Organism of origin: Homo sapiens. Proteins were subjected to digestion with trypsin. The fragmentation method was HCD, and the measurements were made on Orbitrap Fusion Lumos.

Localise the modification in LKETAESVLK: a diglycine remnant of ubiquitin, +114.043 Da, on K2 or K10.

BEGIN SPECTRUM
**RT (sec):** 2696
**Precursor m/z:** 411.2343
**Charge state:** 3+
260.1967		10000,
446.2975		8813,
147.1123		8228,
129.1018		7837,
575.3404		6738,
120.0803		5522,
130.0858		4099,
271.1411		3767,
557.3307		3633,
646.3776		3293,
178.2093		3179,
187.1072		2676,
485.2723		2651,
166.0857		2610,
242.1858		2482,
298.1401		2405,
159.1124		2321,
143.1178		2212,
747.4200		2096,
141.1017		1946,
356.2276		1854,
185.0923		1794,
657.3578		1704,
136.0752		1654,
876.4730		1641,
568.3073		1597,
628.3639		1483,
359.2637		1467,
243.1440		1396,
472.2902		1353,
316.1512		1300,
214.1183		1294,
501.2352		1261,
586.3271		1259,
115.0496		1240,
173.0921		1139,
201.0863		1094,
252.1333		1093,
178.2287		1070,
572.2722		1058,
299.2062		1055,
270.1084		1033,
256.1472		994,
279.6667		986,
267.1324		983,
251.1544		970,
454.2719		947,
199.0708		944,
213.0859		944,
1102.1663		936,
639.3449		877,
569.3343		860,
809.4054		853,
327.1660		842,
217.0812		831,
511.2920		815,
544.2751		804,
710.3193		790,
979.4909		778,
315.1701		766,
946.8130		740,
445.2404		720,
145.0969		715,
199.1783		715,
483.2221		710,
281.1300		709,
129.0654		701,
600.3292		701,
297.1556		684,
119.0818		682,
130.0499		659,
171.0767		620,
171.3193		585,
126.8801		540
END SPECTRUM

The position is K2, as in LK[GG]ETAESVLK. With the modification on K2 there is a fit to y1 at 147.1123, y2 at 260.1967 and y4 at 446.2975; with it on K10 there is not.

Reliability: high, 99%
Fragment matches: 129.1018: y1-H2O, 130.0858: y1-NH3, 145.0969: internal TA-CO, 147.1123: y1, 159.1124: internal SV-CO, 173.0921: internal TA, 187.1072: internal SV, 199.0708: internal ES-H2O, 201.0863: internal AE, 217.0812: internal ES, 242.1858: y2-H2O, 243.1440: b3(2+), 260.1967: y2, 298.1401: internal ESV-H2O, 316.1512: internal ESV, 356.2276: b2, 359.2637: y3, 446.2975: y4, 485.2723: b3, 544.2751: internal K[GG]ETA, 557.3307: y5-H2O, 568.3073: b4-H2O, 575.3404: y5, 586.3271: b4, 628.3639: y6-H2O, 639.3449: b5-H2O, 646.3776: y6, 657.3578: b5, 747.4200: y7, 876.4730: y8